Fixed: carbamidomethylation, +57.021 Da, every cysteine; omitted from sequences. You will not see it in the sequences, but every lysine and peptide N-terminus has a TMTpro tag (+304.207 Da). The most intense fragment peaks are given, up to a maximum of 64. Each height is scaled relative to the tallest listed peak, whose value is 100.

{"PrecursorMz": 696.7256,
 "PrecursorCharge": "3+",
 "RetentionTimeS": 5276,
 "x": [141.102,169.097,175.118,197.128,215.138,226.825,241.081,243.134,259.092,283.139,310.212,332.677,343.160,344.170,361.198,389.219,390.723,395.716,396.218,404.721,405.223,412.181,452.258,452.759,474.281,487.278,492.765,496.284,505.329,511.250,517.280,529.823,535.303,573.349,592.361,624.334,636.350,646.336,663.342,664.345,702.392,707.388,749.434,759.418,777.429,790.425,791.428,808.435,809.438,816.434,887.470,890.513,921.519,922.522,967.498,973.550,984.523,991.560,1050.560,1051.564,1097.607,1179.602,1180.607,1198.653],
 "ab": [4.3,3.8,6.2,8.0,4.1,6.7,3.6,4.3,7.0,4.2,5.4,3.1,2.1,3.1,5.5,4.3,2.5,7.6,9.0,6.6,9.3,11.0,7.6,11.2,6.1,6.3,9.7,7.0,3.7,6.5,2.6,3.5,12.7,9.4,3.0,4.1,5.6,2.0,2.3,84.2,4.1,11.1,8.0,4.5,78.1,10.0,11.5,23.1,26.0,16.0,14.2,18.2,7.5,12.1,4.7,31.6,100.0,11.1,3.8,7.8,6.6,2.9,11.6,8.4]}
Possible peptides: {"TEELLTLPANEVLWR": "99%"}
Mods: only the fixed ones | Calculated mass: 2087.1587 Da | Explained intensity: 69% | Bond coverage: 13 of 14 | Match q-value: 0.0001 | Neutral mass: 2087.155 Da
Explained peaks: 175.118 y1; 361.198 y2; 474.281 y3; 573.349 y4; 702.392 y5; 816.434 y6; 887.470 y7; 984.523 y8; 492.765 y8++; 1097.607 y9; 1198.653 y10; 535.303 b2; 664.345 b3; 777.429 b4; 890.513 b5; 991.560 b6; 344.170 y2-NH3; 967.498 y8-NH3; 646.336 b3-H2O; 759.418 b4-H2O; 973.550 b6-H2O; 636.350 a3; 749.434 a4; 141.102 internal PA-CO; 169.097 internal PA; 197.128 internal LT-H2O; 215.138 internal LT; 241.081 internal EE-H2O; 243.134 internal EL; 259.092 internal EE; 283.139 internal PAN; 343.160 internal NEV; 412.181 internal PANE; 511.250 internal PANEV; 624.334 internal PANEVL

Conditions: Protein digestion was performed with trypsin. Analysis was carried out on Orbitrap Fusion Lumos.